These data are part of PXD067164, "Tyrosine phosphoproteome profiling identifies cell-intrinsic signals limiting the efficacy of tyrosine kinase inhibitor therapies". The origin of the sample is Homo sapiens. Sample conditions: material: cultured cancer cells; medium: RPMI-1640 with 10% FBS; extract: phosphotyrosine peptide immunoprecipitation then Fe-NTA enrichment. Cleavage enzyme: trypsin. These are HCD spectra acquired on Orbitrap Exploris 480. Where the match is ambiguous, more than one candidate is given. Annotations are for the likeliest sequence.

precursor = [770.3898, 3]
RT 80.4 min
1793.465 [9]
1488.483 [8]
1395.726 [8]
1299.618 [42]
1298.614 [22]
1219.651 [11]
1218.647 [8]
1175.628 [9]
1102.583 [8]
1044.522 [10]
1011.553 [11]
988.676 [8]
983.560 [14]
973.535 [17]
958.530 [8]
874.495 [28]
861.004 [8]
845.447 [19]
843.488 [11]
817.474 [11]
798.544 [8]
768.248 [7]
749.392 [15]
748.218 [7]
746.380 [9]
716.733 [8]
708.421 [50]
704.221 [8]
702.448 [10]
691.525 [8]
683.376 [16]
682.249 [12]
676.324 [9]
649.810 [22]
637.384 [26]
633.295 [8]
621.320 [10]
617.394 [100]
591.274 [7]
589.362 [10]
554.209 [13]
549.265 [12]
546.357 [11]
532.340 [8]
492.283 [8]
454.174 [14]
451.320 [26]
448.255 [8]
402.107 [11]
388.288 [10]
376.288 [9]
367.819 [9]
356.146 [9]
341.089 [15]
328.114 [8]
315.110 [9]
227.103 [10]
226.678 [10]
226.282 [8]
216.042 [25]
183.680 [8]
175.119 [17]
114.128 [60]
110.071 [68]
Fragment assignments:
175.119 → y1
633.295 → y5
746.380 → y6
845.447 → y7
958.530 → y8
1298.614 → y10
649.810 → y10(2+)
532.340 → b2
589.362 → b3
702.448 → b4
817.474 → b5
874.495 → b6
1011.553 → b7
676.324 → b9(2+)
376.288 → a1
983.560 → a7
454.174 → int. PY[+79.9663]I
110.071 → immonium H
216.042 → immonium Y(ph)
ID: [+304.2071]-VQGIDGHPY[+79.9663]IVLNNTER
P(correct): 99%
Could also be: n/a
Mods: a TMTpro tag on the N-terminus and phosphorylation on Y9
Elemental formula: C92[13C]7H159N26[15N]2O33P
Theoretical neutral mass: 2308.1538 Da
Precursor error: -2.7 ppm
Intensity explained: 32%
Bond coverage: 11 of 16
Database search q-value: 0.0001
Protein: Cingulin-like protein 1 (CGNL1, Q0VF96)
Residues whose order the peaks leave open: V1-Q2, P8-Y9, N13-E16